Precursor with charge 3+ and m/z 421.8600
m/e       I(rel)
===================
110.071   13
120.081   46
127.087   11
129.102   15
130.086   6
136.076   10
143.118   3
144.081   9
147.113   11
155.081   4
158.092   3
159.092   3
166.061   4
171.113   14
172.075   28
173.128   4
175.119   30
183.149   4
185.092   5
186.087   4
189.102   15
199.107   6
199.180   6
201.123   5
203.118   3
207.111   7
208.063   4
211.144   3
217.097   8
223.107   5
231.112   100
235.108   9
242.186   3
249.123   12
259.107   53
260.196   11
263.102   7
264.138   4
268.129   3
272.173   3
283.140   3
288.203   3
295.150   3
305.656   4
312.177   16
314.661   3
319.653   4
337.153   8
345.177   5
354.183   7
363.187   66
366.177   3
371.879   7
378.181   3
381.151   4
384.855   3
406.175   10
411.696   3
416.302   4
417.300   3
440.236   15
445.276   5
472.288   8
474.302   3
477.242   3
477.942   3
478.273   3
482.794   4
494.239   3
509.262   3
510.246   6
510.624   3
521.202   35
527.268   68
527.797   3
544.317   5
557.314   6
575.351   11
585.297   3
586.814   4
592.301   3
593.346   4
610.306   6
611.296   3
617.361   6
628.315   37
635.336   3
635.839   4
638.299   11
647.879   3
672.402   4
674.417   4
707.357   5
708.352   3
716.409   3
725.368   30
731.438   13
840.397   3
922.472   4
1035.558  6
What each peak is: 175.119 [y1], 312.177 [y2], 440.236 [y3], 527.268 [y4], 264.138 [y4++], 628.315 [y5], 314.661 [y5++], 725.368 [y6], 363.187 [y6++], 840.397 [y7], 494.239 [y8++], 158.092 [y1-NH3], 295.150 [y2-NH3], 509.262 [y4-H2O], 510.246 [y4-NH3], 610.306 [y5-H2O], 305.656 [y5-H2O++], 707.357 [y6-H2O], 354.183 [y6-H2O++], 411.696 [y7-H2O++], 259.107 [b2-H2O], 406.175 [b3-H2O], 521.202 [b4-H2O], 249.123 [a2], 171.113 [int(PT-CO)], 199.107 [int(PT)], 235.108 [int(FD-CO)], 263.102 [int(FD)], 110.071 [imm H], 120.081 [imm F]
Suggested sequence: [+42.0106]-SFFDPTSQHR (confidence 0.90)
Modified residues: acetylation on the N-terminus
Calculated mass: 1262.5680 Da
Precursor mass error: -7.8 ppm
Intensity explained: 52%
Bond coverage: 8 of 9
Protein match: Zinc finger C3HC-type protein 1 (ZC3HC1, Q86WB0)
Location: 417-426
Species: Homo sapiens
Observed mass: 1262.558 Da

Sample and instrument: Species sampled: Homo sapiens. Digestion was done with trypsin. Fragmentation used: HCD.